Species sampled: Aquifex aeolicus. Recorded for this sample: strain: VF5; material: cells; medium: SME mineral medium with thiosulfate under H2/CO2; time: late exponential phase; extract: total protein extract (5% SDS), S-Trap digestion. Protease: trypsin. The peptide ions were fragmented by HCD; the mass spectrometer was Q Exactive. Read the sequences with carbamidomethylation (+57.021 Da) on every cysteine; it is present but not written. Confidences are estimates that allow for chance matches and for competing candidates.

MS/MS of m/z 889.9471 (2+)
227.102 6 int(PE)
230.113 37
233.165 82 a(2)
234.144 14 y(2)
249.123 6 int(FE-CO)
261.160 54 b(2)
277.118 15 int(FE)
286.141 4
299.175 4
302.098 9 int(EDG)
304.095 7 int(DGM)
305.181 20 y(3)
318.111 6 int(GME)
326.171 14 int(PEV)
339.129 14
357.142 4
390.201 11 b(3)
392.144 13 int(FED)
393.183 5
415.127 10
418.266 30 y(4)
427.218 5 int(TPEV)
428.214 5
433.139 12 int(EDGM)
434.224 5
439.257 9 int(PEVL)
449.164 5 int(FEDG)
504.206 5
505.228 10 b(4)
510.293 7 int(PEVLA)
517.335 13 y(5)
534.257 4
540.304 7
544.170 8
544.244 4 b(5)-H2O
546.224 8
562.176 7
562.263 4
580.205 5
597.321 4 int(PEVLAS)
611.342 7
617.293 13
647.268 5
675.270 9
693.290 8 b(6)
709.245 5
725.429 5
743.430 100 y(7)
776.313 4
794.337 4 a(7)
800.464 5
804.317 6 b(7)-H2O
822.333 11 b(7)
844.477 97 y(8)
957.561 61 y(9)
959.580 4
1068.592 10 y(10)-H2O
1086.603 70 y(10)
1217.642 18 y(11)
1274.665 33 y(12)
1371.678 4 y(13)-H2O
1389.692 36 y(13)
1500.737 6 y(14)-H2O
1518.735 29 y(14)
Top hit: LFEDGMEITPEVLASK (confidence 0.99)
PTMs: none
Elemental formula: C79H127N17O27S
Matched intensity: 81%
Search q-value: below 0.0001
Neutral mass: 1777.880 Da